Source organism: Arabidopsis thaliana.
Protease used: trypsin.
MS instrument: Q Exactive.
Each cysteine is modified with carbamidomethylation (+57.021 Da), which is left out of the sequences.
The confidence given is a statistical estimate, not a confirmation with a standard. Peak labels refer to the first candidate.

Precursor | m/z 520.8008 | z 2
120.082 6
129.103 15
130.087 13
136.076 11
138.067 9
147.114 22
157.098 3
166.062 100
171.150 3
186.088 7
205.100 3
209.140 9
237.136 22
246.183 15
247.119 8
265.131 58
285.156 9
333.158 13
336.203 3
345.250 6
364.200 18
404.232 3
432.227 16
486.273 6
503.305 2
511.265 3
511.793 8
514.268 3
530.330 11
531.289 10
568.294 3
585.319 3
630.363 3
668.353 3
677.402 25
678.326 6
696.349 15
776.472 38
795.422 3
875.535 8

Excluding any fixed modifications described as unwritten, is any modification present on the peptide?
Yes. Modification(s): formylation on the N-terminus.

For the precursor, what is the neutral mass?
The calculation (m/z − 1.00728) × 2 returns 1039.587 Da.

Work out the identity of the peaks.
imm F	120.082
y1-H2O+	129.103
y1-NH3+	130.087
a1+	138.067
y1+	147.114
b1+	166.062
int. GQ	186.088
int. FG	205.100
a2+	237.136
y2+	246.183
b2-H2O+	247.119
b2+	265.131
int. GQV	285.156
int. FGQ	333.158
a3+	336.203
y3+	345.250
b3+	364.200
int. VFGQ	432.227
b4+	511.265
p-H2O++	511.793
y5+	530.330
b5+	568.294
a6+	668.353
y6+	677.402
b6+	696.349
y7+	776.472
b7+	795.422
y8+	875.535

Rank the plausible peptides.
  [Formyl]-HVVFGQVVK [0.85]